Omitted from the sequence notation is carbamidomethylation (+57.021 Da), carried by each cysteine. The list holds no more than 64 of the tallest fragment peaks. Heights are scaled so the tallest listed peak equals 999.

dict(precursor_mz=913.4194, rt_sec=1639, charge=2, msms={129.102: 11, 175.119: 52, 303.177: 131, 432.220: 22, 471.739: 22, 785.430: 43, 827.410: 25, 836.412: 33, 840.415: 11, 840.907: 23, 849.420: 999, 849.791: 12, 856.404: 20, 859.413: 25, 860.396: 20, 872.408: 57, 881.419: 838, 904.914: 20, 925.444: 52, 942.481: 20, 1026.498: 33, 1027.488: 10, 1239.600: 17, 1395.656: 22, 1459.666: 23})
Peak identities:
* 175.119 = y1 +R
* 303.177 = y2 +Q
* 432.220 = y3 +E
* 942.481 = y8
* 471.739 = y8(2+)
* 827.410 = y7-18
* 925.444 = y8-17
* 1026.498 = y9-17
* 1239.600 = y12-17
* 1459.666 = b15-64
* 881.419 = prec-64(2+)
* 904.914 = prec-17(2+)
Possible identities:
1. AGM[Oxidation]M[Oxidation]FGGVTPGAREEQR - 90%
Molecular formula: C74H120N24O26S2; Calculated monoisotopic mass: 1824.8247 Da; Precursor error: -0.2 ppm; Explained intensity: 49%; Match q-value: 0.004

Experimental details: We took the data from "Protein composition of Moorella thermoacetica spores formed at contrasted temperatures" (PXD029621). Sample species: Moorella thermoacetica ATCC 39073. Recorded for this sample: strain: ATCC 39073; material: spores; treatment: sporulation at 55 °C; medium: meat liver agar; extract: total spore protein extract. Proteins were proteolysed with trypsin. Spectra were recorded on Exactive Plus using HCD fragmentation.